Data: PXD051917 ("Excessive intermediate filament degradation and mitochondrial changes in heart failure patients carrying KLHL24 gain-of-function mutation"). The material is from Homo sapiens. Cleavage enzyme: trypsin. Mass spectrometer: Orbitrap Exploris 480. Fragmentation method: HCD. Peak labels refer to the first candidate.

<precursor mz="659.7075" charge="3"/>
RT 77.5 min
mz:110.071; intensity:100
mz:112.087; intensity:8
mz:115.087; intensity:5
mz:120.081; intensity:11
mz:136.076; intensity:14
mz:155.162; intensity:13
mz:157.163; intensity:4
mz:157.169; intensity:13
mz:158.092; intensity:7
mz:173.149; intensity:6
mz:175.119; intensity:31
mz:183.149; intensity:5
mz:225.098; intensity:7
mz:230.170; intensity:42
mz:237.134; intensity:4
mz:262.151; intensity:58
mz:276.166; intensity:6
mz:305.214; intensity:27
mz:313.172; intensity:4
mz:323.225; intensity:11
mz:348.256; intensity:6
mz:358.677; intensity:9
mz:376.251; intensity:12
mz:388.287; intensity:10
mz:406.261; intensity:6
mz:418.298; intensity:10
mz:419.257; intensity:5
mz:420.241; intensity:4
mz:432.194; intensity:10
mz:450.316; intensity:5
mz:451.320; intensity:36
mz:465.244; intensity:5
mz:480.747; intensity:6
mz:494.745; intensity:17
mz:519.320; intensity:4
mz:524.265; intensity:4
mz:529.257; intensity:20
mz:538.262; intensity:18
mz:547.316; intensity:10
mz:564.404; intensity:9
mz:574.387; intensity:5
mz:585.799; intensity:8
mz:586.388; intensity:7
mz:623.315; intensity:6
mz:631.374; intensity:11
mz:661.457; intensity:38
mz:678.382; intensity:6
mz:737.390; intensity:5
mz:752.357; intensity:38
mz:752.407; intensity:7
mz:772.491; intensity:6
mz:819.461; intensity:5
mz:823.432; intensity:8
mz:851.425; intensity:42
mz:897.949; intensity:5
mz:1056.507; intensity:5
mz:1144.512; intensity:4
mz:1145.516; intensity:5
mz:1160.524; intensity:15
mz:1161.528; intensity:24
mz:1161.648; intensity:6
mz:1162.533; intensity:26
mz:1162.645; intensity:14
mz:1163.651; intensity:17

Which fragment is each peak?
m/z 451.320: y1 +K(+304.21)
m/z 564.404: y2 +L
m/z 661.457: y3 +P
m/z 465.244: b1 +(+304.21)-C(+57.02)
m/z 623.315: b3 +GT
m/z 752.357: b4 +E
m/z 851.425: b5 +V
m/z 494.745: b6(2+) +H
m/z 538.262: b7(2+) +S
m/z 772.491: y4-NH3
m/z 529.257: b7-H2O(2+)
m/z 585.799: b8-H2O(2+)
m/z 823.432: a5
m/z 110.071: imm. H
m/z 305.214: intact tag

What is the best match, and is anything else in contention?
(+304.21)-C(+57.02)GTEVHSLQPLK(+304.21) (prob. 99%)

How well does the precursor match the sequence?
m/z (calc) = 659.7076; error = -0.2 ppm.

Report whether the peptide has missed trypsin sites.
The peptide contains none.

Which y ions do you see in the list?
y1, y2 and y3.